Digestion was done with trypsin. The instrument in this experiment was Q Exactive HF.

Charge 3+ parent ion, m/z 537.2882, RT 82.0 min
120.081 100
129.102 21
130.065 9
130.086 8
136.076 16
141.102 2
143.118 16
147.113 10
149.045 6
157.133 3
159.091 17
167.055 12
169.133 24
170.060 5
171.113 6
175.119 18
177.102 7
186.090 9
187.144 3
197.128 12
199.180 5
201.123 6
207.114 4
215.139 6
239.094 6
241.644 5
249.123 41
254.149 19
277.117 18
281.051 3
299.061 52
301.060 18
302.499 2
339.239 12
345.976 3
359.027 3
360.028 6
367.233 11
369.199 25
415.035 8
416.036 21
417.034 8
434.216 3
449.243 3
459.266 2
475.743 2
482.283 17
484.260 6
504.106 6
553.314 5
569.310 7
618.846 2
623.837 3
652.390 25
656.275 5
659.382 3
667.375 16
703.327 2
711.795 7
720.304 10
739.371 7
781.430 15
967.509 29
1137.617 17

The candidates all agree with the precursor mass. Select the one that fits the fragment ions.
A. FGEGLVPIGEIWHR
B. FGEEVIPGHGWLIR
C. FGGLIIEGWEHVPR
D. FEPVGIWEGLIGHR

Option D: FEPVGIWEGLIGHR. Matches (b and y ions) = 1 for A, 1 for B, 1 for C and 13 for D.

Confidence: confident, 99%
Ions assigned: 120.081 -> immonium F, 143.118 -> internal GI-CO, 159.091 -> immonium W, 169.133 -> internal PV-CO, 171.113 -> internal GI, 175.119 -> y1, 197.128 -> internal PV, 241.644 -> y4++, 249.123 -> a2, 254.149 -> internal PVG, 277.117 -> b2, 367.233 -> internal PVGI, 369.199 -> y3, 475.743 -> y8-NH3++, 482.283 -> y4, 484.260 -> y8++, 553.314 -> internal PVGIW, 569.310 -> y10++, 618.846 -> y11++, 652.390 -> y6, 667.375 -> y12++, 781.430 -> y7, 967.509 -> y8, 1137.617 -> y10